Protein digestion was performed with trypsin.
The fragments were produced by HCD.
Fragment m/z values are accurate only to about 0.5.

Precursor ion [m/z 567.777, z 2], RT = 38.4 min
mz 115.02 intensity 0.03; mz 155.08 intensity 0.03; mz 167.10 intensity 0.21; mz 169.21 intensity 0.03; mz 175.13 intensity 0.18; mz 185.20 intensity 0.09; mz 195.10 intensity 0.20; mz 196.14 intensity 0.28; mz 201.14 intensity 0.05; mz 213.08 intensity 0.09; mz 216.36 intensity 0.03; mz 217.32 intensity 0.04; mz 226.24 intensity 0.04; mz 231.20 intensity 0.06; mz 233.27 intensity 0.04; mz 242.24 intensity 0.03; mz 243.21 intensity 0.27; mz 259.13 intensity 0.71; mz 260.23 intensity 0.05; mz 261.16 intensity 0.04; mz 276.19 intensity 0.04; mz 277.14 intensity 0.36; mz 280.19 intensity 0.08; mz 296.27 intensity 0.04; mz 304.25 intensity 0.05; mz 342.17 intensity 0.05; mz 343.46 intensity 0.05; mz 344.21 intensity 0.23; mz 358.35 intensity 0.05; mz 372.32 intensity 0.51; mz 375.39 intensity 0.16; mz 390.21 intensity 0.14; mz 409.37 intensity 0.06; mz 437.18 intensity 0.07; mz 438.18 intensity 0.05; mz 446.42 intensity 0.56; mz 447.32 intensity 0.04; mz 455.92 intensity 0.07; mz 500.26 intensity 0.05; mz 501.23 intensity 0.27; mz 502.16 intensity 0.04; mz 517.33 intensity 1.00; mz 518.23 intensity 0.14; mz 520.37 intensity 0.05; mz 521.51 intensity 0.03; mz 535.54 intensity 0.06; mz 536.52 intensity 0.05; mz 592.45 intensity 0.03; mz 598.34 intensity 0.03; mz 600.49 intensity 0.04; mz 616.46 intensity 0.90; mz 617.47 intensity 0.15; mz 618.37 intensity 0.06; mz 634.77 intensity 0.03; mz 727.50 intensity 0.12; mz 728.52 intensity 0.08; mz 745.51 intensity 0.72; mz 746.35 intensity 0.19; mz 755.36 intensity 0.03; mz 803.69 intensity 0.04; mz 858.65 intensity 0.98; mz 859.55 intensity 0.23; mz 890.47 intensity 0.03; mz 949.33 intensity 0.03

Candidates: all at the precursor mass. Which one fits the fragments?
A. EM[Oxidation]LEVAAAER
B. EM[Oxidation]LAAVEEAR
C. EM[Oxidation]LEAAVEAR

It's A: EM[Oxidation]LEVAAAER. Matching b and y ions: 12 for A, 6 for B and 7 for C.

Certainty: almost certain
Peak identities:
- y1+, 175.13
- b2-H2O+ or y5++, 259.13
- b2+, 277.14
- y2+, 304.25
- y3-NH3+, 358.35
- b3-H2O+, 372.32
- y3+, 375.39
- b3+, 390.21
- y4+, 446.42
- y4+ iso1, 447.32
- y5-NH3+, 500.26
- b4-H2O+, 501.23
- b4-H2O+ iso1, 502.16
- y5+, 517.33
- y5+ iso1, 518.23
- y6-H2O+, 598.34
- b5-H2O+, 600.49
- y6+, 616.46
- y6+ iso1, 617.47
- y7-H2O+, 727.50
- y7+, 745.51
- y7+ iso1, 746.35
- y8+, 858.65
- y8+ iso1, 859.55